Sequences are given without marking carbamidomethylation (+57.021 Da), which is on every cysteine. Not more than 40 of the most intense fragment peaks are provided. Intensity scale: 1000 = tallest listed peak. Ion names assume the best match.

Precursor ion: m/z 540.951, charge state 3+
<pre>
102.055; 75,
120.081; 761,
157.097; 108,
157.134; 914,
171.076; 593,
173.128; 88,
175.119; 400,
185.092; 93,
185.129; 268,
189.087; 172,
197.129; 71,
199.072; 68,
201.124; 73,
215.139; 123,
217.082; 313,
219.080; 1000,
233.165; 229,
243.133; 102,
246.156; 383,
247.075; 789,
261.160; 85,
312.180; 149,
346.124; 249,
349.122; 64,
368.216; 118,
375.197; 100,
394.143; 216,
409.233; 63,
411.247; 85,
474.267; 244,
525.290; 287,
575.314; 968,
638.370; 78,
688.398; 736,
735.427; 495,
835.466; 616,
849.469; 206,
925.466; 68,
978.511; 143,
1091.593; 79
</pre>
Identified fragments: y1 +R at 175.119; y2 +H at 312.180; y3 +V at 411.247; y4 +N at 525.290; y5 +L at 638.370; y6 +P at 735.427; y6(2+) at 368.216; y7 +N at 849.469; y8 +E at 978.511; y9 +L at 1091.593; b2 +AL at 185.129; a2 at 157.134; internal SEE at 346.124; imm. E at 102.055
Rank 1: ALSEELENPLNVHR
Certainty: almost certain, 99%
Also possible: none
Mods: none
Theoretical neutral mass: 1619.8267 Da
Explained intensity: 30%
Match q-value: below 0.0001
Stretches of unproven order: A1-L2, S3-E5

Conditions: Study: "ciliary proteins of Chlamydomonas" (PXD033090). The origin of the sample is Chlamydomonas reinhardtii. Recorded for this sample: strain: 21gr (CC-1690, mt+); genotype: wild type; material: cilia. Protein cleavage by trypsin. The measurements used Q Exactive HF as the mass spectrometer and HCD for fragmentation.